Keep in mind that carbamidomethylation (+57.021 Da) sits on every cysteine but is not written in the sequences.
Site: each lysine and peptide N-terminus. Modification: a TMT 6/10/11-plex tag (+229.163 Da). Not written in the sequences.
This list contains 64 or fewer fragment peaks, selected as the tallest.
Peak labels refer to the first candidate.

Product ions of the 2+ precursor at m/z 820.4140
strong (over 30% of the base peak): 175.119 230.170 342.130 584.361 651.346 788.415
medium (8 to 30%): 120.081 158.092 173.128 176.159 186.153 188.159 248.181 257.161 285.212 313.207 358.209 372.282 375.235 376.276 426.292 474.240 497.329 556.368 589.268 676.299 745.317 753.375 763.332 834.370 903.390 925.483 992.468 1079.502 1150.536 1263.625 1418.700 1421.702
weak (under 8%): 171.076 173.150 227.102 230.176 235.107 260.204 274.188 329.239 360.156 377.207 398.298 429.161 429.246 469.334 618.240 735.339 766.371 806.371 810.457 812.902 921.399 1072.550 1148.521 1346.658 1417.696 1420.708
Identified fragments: 175.119 -> y1 +R, 274.188 -> y2 +V, 375.235 -> y3 +T, 651.346 -> y5 +FE, 766.371 -> y6 +D, 992.468 -> y8 +PE, 1079.502 -> y9 +S, 1150.536 -> y10 +A, 1263.625 -> y11 +L, 377.207 -> b1 +M[Oxidation], 158.092 -> y1-NH3, 257.161 -> y2-NH3, 358.209 -> y3-NH3, 426.292 -> b2-CH4SO, 497.329 -> b3-CH4SO, 584.361 -> b4-CH4SO, 810.457 -> b6-CH4SO, 925.483 -> b7-CH4SO, 1072.550 -> b8-CH4SO, 788.415 -> p-CH4SO^2+, 342.130 -> internal PED, 429.161 -> internal SPED, 618.240 -> internal PEDFE, 120.081 -> immonium F, 230.170 -> whole tag
Candidates:
  M[Oxidation]LASPEDFETVR 99%
Monoisotopic mass: 1638.8126 Da; Matched intensity: 60%; Backbone bonds with an ion: 9 of 11; Observed mass: 1638.813 Da; Order taken from the database: P5-E6, F8-E9

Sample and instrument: The sample under study is from Rattus norvegicus. Recorded for this sample: material: whole brain. Protein digestion was performed with trypsin. Instrument: Orbitrap Fusion, HCD.